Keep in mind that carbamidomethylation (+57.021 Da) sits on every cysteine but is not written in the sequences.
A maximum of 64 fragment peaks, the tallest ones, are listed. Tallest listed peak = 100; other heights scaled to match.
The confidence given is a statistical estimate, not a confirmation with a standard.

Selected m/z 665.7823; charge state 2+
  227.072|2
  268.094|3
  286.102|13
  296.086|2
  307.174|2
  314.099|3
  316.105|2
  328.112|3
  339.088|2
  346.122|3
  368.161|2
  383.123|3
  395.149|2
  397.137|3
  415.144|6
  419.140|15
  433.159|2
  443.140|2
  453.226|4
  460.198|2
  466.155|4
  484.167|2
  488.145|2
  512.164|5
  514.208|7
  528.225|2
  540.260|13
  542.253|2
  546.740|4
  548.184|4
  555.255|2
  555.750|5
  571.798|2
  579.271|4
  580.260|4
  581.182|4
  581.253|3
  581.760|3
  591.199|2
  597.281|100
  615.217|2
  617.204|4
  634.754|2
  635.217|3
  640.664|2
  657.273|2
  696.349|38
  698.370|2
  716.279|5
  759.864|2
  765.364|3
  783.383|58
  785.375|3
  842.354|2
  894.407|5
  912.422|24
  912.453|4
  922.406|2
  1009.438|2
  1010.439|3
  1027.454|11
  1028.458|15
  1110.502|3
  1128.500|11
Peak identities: [(286.102, "b3-H2O"), (328.112, "int(TDE-H2O)"), (346.122, "int(TDE)"), (419.140, "b4"), (433.159, "int(STDE)"), (453.226, "y3"), (540.260, "y4"), (548.184, "b5"), (555.750, "y10-H2O++"), (579.271, "y5-H2O"), (580.260, "y5-NH3"), (597.281, "y5"), (617.204, "b6-H2O"), (635.217, "b6"), (657.273, "prec-NH3++"), (696.349, "y6"), (716.279, "b7-H2O"), (765.364, "y7-H2O"), (783.383, "y7"), (894.407, "y8-H2O"), (912.422, "y8"), (1009.438, "y9-H2O"), (1027.454, "y9"), (1110.502, "y10-H2O"), (1128.500, "y10")]
Interpretation: DSTDESVGSFMR
Assignment confidence: 99%
Modifications: none | Elemental formula: C53H83N15O23S | Calculated mass: 1329.5507 Da | Mass error: -0.5 ppm | Intensity explained: 74% | Cleavages seen: 8 of 11 | Protein match: Protoporphyrinogen oxidase (hem14, Q10062) | Location: 146-157 | Organism: Schizosaccharomyces pombe | Order not fixed by the main ion series: D1-S2, F10-R12

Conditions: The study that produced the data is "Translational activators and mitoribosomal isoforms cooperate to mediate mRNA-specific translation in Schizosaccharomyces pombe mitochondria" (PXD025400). Sample species: Schizosaccharomyces pombe 927. The sample: material: mitochondria; extract: anti-cMyc immunoprecipitate. Protease for the digest: trypsin. MS instrument: timsTOF Pro.